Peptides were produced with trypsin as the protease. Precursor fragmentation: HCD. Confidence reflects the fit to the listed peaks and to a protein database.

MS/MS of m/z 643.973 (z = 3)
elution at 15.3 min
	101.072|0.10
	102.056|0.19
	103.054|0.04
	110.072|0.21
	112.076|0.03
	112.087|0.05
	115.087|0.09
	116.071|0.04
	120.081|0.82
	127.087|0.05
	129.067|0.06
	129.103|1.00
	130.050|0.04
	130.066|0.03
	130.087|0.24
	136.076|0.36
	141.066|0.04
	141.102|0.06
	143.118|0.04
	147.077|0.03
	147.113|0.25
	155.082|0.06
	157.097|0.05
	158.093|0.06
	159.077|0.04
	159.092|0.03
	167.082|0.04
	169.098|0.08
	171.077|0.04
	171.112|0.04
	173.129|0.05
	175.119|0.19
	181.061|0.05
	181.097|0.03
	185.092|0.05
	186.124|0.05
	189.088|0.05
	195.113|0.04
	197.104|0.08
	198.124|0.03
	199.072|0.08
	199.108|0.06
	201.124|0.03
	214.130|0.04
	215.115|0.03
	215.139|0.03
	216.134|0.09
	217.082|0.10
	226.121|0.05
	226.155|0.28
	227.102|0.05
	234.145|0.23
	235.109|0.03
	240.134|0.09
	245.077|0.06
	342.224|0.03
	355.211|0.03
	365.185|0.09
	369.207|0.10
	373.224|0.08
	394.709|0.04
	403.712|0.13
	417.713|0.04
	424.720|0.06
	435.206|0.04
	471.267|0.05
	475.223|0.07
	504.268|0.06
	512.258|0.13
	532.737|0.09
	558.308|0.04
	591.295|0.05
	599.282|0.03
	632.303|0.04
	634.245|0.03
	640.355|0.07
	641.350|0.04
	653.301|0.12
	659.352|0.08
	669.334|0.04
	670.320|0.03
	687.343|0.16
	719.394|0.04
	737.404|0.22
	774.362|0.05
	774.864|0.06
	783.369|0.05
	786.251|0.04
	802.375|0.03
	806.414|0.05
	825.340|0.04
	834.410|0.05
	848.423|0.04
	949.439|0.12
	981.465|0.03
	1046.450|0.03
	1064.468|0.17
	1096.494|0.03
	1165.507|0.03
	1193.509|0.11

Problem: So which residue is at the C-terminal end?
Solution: That is lysine (K).

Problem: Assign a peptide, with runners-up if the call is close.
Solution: {"GRKESEFDDEPKFMSK": "almost certain"}

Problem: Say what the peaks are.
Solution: 102.056: immonium E, 112.087: immonium R-NH3, 120.081: immonium F, 129.103: y1-H2O, 130.087: y1-NH3, 147.113: y1, 189.088: internal ES-CO, 197.104: b2-NH3, 199.072: internal ES-H2O, 199.108: internal EP-CO, 214.130: b2, 216.134: y2-H2O, 217.082: internal ES, 226.155: internal PK, 227.102: internal EP, 234.145: y2, 245.077: internal DE, 342.224: b3, 365.185: y3, 369.207: y6^2, 373.224: internal PKF, 417.713: b7^2, 424.720: y7-H2O^2, 471.267: b4, 475.223: b8^2, 504.268: internal PKFM, 512.258: y4, 532.737: b9^2, 558.308: b5, 591.295: internal PKFMS, 640.355: y5, 659.352: a6, 669.334: b6-H2O, 670.320: b6-NH3, 687.343: b6, 719.394: y6-H2O, 737.404: y6, 774.362: b13-H2O^2, 774.864: b13-H2O^2 13C, 783.369: b13^2, 806.414: a7, 834.410: b7, 949.439: b8, 981.465: y8, 1046.450: b9-H2O, 1064.468: b9, 1096.494: y9, 1165.507: a10, 1193.509: b10